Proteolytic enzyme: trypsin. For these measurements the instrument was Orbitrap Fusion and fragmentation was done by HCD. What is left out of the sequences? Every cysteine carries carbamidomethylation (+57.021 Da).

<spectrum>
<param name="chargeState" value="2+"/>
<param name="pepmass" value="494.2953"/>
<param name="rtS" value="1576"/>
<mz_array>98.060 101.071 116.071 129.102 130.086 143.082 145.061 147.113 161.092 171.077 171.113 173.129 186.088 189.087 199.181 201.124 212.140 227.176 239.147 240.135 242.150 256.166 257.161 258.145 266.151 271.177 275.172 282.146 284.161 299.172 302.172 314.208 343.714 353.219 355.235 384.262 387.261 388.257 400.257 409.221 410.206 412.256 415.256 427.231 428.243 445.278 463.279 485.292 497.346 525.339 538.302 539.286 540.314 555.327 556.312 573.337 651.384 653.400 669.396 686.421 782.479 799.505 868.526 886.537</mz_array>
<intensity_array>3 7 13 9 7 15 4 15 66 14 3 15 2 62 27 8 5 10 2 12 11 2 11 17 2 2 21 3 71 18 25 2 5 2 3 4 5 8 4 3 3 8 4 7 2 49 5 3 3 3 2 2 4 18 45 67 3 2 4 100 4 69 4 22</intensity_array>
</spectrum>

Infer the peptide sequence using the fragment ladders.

The precursor ion (m/z 494.2953, charge 2+) has a neutral mass of 986.576 Da.

y ladder, starting at 19.018 for water plus a proton, read from the C-terminus:
y1 147.113: +128.095 = K
y2 275.172: +128.059 = Q
y3 388.257: +113.085 = L/I
y4 445.278: +57.021 = G
y5 573.337: +128.059 = Q
y6 686.421: +113.084 = L/I
y7 799.505: +113.084 = L/I
y8 886.537: +87.032 = S
The gap from the last y ion to the whole peptide (MH+) is 101.05, which corresponds to T

Take a proton (1.007) as the start and read the b series from the N-terminus:
b2 189.087: +188.080 = a gap, perhaps G + M, or S + T
b3 302.172: +113.085 = L/I
b4 415.256: +113.084 = L/I

Result: TSLIQGLQK, 986.576 Da (calculated). Note that the steps do not separate L from I.

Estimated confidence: very high
Ions assigned:
y6 686.421
b3-18 284.161
y7 799.505
y5 573.337
a2 161.092
b2 189.087
y4 445.278
y5-17 556.312
int(LI-28) 199.181
b3 302.172
y8 886.537
y2 275.172
int(IQG) 299.172
y2-17 258.145
int(SL-28) 173.129
y1 147.113
b2-18 171.077
y2-18 257.161
int(IQ) 242.150
int(LI) 227.176
y1-18 129.102
int(SL) 201.124
int(LIQG) 412.256
y3 388.257
int(QGLQ) 427.231
imm(Q) 101.071
y1-17 130.086
y6^2+ 343.714
a4 387.261
y6-17 669.396
y7^2+ 400.257
b4 415.256
y7-17 782.479
y8-18 868.526
int(LIQ) 355.235
int(GL) 171.113
p-18^2+ 485.292
int(QG) 186.088
int(SLI) 314.208